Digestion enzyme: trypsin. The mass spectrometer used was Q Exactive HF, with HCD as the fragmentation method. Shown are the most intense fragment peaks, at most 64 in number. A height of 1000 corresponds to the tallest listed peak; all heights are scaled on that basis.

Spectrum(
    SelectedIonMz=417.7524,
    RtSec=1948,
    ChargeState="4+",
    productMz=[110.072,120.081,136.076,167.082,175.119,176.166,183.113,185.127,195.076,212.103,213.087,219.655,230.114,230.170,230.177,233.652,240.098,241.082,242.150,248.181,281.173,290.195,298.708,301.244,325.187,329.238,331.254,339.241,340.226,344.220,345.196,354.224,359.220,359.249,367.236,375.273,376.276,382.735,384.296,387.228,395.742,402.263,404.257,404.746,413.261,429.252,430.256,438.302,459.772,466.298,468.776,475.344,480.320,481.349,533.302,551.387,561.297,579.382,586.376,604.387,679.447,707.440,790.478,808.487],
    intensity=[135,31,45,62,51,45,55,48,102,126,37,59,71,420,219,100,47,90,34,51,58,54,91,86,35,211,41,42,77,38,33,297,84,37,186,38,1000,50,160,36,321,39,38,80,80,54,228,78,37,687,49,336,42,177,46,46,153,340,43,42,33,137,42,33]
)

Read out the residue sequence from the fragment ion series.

The precursor at m/z 417.7524, charge 4+, has a neutral mass of 1666.980 Da.

y series from the C-terminal end, starting value H2O + H+ (19.018):
y1 376.276: +357.258 = K(+229.16)
y2 475.344: +99.068 = V
y3 604.387: +129.043 = E
From the end of the y ladder to the whole peptide (MH+): 1063.60 = a gap, not read here

Beginning at a proton (1.007), read the b ions from the N-terminus:
b1 329.238: +328.231 = V with the terminal +229.16
b2 466.298: +137.060 = H
b3 579.382: +113.084 = L/I
b4 707.440: +128.058 = Q
b5 808.487: +101.047 = T

Between the cleavages of b 808.487 and y 604.387, by the precursor mass: 256.12 = possibly Q + Q

Sequence with mass gaps: [TMT6plex]-VHLQT[256.12]EVK[TMT6plex]. Mass does not tell L from I, so L stands for either.

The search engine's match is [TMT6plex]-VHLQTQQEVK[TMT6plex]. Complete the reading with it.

QQ accounts for the 256.12 gap (calc. 256.117).
The whole peptide comes to 1666.977 Da, against 1666.980 measured.

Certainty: confident
Labelled peaks: 110.072 -> immonium H | 212.103 -> int(QT-H2O) | 230.114 -> int(QT) | 230.170 -> intact tag | 233.652 -> b2++ | 242.150 -> int(LQ) | 290.195 -> b3++ | 301.244 -> a1+ | 329.238 -> b1+ | 354.224 -> b4++ | 359.249 -> y1-NH3+ | 376.276 -> y1+ | 395.742 -> b5-H2O++ | 404.746 -> b5++ | 438.302 -> a2+ | 459.772 -> b6-H2O++ | 466.298 -> b2+ | 468.776 -> b6++ | 475.344 -> y2+ | 551.387 -> a3+ | 579.382 -> b3+ | 586.376 -> y3-H2O+ | 604.387 -> y3+ | 679.447 -> a4+ | 707.440 -> b4+ | 790.478 -> b5-H2O+ | 808.487 -> b5+